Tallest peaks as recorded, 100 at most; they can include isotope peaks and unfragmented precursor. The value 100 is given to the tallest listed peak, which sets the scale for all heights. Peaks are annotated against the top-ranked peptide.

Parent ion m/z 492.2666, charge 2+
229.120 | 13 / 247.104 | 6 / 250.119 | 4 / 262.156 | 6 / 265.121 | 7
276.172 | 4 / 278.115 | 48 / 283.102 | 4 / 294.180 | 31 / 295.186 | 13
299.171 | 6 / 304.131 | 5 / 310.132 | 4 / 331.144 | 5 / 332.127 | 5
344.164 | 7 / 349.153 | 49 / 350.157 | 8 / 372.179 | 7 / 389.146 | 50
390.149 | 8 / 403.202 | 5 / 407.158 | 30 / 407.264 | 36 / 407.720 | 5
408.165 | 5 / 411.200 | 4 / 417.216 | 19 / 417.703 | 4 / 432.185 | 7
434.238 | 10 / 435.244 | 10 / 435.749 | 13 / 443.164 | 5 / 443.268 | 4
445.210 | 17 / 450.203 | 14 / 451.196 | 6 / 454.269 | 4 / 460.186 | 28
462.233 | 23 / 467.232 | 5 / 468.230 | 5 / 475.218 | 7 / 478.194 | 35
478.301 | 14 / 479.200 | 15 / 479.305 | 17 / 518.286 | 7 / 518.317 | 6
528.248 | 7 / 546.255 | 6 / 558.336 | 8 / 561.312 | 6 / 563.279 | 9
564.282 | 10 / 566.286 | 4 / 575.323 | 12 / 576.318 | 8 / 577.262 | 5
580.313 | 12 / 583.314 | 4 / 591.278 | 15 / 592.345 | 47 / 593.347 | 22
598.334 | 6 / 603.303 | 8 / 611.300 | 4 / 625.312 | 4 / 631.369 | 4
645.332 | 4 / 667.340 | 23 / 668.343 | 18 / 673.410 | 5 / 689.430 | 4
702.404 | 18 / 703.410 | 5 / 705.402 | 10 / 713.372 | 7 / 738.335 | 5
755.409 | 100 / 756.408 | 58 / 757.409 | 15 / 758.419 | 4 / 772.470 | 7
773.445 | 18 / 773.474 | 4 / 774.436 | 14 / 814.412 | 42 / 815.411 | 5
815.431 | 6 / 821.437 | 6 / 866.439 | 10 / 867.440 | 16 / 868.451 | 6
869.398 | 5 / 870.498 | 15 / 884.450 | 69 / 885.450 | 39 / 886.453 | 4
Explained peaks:
294.180	y2 +FK
407.264	y3 +L
478.301	y4 +A
592.345	y5 +N
755.409	y6 +Y
884.450	y7 +E
229.120	b2 +VE
577.262	b5 +YNA
276.172	y2-H2O
575.323	y5-NH3
866.439	y7-H2O
299.171	int(NAL)
349.153	int(YNA)
389.146	int(EYN-H2O)
407.158	int(EYN)
462.233	int(YNAL)
478.194	int(EYNA)
295.186	y2 iso1
350.157	int(YNA) iso1
390.149	int(EYN-H2O) iso1
408.165	int(EYN) iso1
479.200	int(EYNA) iso1
593.347	y5 iso1
756.408	y6 iso1
757.409	y6 iso2
758.419	y6 iso3
885.450	y7 iso1
886.453	y7 iso2
Peptide candidates: {"VEYNALFK": 0.99}
Modifications: none
Calculated mass: 982.5124 Da
Bond coverage: 6 of 7
Protein match: AP-1 complex subunit gamma-1 (AP1G1, O43747)
Position in protein: 564-571
Organism: Homo sapiens
Measured neutral mass: 982.519 Da
Order taken from the database: F7-K8

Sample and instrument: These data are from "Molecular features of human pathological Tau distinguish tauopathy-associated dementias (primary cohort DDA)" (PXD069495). Derived from Homo sapiens. Conditions of this sample: material: cerebral cortex; clinical group: Alzheimer disease; extract: sarkosyl-insoluble fraction. Digestion protease: trypsin. Instrument | timsTOF Pro.